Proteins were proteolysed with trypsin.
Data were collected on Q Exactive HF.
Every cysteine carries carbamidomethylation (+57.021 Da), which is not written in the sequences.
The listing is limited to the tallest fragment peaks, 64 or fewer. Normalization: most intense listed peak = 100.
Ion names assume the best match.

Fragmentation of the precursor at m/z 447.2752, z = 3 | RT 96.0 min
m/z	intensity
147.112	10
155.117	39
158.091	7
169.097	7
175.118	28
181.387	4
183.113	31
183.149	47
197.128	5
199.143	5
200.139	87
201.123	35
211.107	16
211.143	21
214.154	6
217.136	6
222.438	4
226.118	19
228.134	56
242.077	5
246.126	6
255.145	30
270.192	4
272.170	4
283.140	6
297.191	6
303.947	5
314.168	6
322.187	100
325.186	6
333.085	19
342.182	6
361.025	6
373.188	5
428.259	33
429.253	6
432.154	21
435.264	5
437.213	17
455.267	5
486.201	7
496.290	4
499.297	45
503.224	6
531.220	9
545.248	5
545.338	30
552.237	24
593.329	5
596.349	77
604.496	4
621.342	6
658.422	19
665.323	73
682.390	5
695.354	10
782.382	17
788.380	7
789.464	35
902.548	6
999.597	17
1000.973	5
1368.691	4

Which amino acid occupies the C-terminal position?
Residue: lysine (K).

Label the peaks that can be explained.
[(147.112, "y_1"), (545.338, "y_5"), (658.422, "y_6"), (789.464, "y_7"), (902.548, "y_8"), (999.597, "y_9"), (228.134, "b_2"), (682.390, "b_6"), (428.259, "y_4-H2O"), (211.107, "b_2-NH3"), (200.139, "a_2"), (342.182, "internal-PIM"), (455.267, "internal-IPIM")]

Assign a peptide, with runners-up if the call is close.
- VQIPIMLVGNKK: 0.99

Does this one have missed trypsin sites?
The enzyme failed to cut after K11, giving a count of 1.

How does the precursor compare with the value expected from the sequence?
Referenced to the computed m/z of 447.2759, the error is -1.5 ppm.

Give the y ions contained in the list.
y1, y5, y6, y7, y8 and y9.